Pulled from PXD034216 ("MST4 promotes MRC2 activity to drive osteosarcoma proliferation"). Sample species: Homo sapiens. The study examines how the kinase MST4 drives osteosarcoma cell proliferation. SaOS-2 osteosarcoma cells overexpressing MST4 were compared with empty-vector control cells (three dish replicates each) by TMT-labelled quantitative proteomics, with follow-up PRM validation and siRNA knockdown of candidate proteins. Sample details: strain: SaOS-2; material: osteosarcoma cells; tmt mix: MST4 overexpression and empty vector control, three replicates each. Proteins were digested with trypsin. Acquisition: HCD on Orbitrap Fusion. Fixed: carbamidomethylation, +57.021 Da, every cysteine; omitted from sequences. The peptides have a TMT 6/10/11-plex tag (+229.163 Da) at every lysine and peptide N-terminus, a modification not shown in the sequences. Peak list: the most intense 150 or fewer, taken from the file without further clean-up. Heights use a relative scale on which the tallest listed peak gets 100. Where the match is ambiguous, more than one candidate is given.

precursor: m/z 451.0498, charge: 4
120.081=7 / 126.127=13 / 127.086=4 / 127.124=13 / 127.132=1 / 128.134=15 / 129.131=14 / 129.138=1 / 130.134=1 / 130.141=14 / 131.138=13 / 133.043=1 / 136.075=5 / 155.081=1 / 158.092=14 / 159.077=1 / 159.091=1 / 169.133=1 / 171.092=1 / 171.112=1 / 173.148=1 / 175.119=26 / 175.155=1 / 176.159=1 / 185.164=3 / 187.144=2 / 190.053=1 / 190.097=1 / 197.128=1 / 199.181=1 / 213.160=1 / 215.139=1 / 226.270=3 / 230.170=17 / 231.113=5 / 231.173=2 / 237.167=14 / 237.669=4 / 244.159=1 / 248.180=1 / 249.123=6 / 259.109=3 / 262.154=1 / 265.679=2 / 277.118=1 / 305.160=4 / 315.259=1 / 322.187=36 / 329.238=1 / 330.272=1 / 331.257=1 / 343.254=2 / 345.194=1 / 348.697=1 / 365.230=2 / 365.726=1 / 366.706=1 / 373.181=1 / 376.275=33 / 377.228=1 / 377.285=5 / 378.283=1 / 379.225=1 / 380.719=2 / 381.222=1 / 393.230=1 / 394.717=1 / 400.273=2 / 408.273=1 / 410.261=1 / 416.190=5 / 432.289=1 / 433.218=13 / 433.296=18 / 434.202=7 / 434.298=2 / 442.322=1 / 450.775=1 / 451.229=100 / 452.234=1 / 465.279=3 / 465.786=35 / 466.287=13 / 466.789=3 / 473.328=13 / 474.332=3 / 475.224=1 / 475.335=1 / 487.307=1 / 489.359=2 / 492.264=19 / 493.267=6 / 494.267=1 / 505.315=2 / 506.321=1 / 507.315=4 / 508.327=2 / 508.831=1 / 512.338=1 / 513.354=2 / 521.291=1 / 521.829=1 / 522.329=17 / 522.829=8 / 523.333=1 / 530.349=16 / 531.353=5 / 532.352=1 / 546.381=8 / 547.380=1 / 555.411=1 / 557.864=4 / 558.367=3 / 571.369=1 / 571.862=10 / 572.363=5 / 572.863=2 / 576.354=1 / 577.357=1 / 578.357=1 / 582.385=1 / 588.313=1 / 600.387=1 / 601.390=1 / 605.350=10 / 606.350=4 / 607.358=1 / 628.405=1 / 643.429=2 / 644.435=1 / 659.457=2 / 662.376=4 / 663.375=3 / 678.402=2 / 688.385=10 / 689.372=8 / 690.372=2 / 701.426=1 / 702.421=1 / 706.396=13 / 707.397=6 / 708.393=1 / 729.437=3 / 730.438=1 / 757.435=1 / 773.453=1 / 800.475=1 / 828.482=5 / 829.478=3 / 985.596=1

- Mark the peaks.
  - 465.786: b4++
- 376.275: y1
- 433.296: y2
- 230.170: whole tag
- 522.329: b5++
- 128.134: reporter ion
- 130.141: reporter ion
- 129.131: reporter ion
- 131.138: reporter ion
- 466.287: b4++ 13C
- 126.127: reporter ion
- 127.124: reporter ion
- 571.862: b6++
- 522.829: b5++ 13C
- 546.381: y3
- 572.363: internal KVD
- 466.789: b4++ 13C2
- 434.298: y2 13C
- 231.173: whole tag 13C
- 523.333: b5++ 13C2
- 547.380: y3 13C
- 628.405: b7++
- 408.273: b3++
- 130.134: reporter ion
- 129.138: reporter ion
- 127.132: reporter ion

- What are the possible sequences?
  EKVDLVLLGK
Conf.: 0.99

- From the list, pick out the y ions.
  y1, y2 and y3.

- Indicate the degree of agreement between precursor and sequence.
  Calc. m/z 451.0496, error +0.4 ppm.